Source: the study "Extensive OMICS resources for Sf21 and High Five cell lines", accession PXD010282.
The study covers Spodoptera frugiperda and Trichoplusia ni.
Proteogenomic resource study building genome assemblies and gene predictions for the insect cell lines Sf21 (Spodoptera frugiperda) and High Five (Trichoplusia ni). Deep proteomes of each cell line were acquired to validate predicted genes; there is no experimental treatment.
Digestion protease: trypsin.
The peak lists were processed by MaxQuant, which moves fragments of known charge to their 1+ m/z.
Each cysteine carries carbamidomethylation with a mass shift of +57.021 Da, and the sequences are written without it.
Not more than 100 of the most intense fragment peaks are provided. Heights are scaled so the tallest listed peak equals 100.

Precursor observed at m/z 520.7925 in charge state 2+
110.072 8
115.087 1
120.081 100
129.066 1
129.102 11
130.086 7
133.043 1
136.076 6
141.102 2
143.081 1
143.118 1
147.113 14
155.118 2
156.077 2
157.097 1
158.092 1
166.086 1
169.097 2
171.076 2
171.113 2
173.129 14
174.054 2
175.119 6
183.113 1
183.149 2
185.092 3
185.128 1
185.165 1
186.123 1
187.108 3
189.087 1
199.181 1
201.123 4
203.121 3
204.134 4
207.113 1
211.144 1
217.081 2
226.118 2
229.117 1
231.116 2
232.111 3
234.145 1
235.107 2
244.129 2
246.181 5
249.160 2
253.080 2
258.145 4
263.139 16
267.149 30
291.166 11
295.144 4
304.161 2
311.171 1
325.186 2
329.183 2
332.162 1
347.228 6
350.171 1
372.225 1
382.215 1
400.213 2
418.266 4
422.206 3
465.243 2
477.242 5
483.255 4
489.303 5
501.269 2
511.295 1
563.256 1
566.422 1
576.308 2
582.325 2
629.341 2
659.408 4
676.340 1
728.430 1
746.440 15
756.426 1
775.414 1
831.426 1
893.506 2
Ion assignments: y1 at 147.113, y2 at 246.181, y3 at 347.228, y4 at 418.266, y5 at 489.303, y7 at 659.408, y8 at 746.440, y9 at 893.506, b2 at 295.144, y1-H2O at 129.102, y1-NH3 at 130.086, y8-H2O at 728.430, b7-H2O at 676.340, a2 at 267.149, internal-AA-CO at 115.087, internal-AA at 143.081, internal-GI-CO at 143.118, internal-GI at 171.113, internal-TV-CO at 173.129, internal-TV-H2O at 183.113, internal-IA at 185.128, internal-TV at 201.123, internal-FS-CO at 207.113, internal-AAT-H2O at 226.118, internal-FS at 235.107, internal-AAT at 244.129, internal-SGI at 258.145, internal-SGIA at 329.183, immonium F at 120.081
Best match: FFSGIAATVK - 99%
Modified residues: none
Formula: C50H77N11O13
Error: +0.2 ppm
Share of listed intensity explained: 64%
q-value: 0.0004